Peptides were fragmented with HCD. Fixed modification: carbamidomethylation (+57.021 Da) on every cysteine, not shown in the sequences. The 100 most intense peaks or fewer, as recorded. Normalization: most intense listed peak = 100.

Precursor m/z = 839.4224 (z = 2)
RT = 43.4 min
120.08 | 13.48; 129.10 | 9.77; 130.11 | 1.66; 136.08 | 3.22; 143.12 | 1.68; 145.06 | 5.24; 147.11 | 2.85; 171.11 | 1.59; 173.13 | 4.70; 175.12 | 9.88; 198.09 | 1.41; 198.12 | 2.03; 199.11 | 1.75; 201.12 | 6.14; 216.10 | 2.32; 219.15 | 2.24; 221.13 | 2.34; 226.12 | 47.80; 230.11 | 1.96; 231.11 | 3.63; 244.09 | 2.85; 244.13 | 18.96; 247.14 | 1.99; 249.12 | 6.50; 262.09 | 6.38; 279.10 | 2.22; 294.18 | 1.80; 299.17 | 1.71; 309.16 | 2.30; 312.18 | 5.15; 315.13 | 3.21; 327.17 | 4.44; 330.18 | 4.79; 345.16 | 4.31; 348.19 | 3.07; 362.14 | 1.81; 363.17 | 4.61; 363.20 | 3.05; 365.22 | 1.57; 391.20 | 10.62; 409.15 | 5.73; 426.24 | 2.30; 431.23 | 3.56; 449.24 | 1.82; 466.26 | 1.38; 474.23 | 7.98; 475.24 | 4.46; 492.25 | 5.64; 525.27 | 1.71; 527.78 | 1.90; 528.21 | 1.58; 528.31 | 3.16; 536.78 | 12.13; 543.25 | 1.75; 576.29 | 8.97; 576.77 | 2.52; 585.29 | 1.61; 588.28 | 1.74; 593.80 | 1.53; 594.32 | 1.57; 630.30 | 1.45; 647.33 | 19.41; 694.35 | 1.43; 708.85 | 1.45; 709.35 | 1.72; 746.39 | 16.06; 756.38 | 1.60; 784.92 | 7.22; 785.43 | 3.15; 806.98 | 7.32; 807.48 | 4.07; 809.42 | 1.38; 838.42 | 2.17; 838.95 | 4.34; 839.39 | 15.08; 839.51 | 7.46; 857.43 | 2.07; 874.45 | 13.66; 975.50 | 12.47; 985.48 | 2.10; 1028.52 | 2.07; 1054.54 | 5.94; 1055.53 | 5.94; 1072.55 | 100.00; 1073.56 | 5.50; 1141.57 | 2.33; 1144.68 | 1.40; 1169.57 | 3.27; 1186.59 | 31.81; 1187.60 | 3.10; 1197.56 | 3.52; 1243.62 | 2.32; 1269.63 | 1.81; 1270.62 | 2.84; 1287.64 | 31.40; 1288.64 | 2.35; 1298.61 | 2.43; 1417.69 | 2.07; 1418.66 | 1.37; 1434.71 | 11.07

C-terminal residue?
It is arginine (R).

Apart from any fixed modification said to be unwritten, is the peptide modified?
Yes: carbamylation on the N-terminus.

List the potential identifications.
(+43.01)-TVFTNPTQVATYHR - 99%

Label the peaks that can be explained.
120.08 immonium F | 136.08 immonium Y | 143.12 internal VA-CO | 145.06 b1 | 171.11 internal VA | 175.12 y1 | 198.09 internal TN-H2O | 199.11 internal PT | 216.10 internal TN | 219.15 internal VF-CO | 221.13 internal FT-CO | 226.12 b2-H2O | 230.11 internal TQ | 231.11 internal FT-H2O | 244.13 b2 | 247.14 internal VF | 249.12 internal FT | 299.17 internal QVA | 309.16 internal PTQ-H2O | 312.18 y2 | 327.17 internal PTQ | 330.18 internal VFT-H2O | 345.16 internal FTN-H2O | 348.19 internal VFT | 363.17 internal FTN | 363.20 a3 | 391.20 b3 | 426.24 internal PTQV | 474.23 b4-H2O | 475.24 y3 | 492.25 b4 | 527.78 y9-H2O^2 | 536.78 y9^2 | 576.29 y4 | 585.29 y10-NH3^2 | 588.28 b5-H2O | 593.80 y10^2 | 630.30 y5-NH3 | 647.33 y5 | 708.85 y12-H2O^2 | 709.35 y12-NH3^2 | 746.39 y6 | 857.43 y7-NH3 | 874.45 y7 | 975.50 y8 | 1054.54 y9-H2O | 1055.53 y9-NH3 | 1072.55 y9 | 1073.56 y9 13C | 1169.57 y10-NH3 | 1186.59 y10 | 1187.60 y10 13C | 1269.63 y11-H2O | 1270.62 y11-NH3 | 1287.64 y11 | 1288.64 y11 13C | 1417.69 y12-NH3 | 1434.71 y12

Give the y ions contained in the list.
y1, y2, y3, y4, y5, y6, y7, y8, y9, y10, y11 and y12.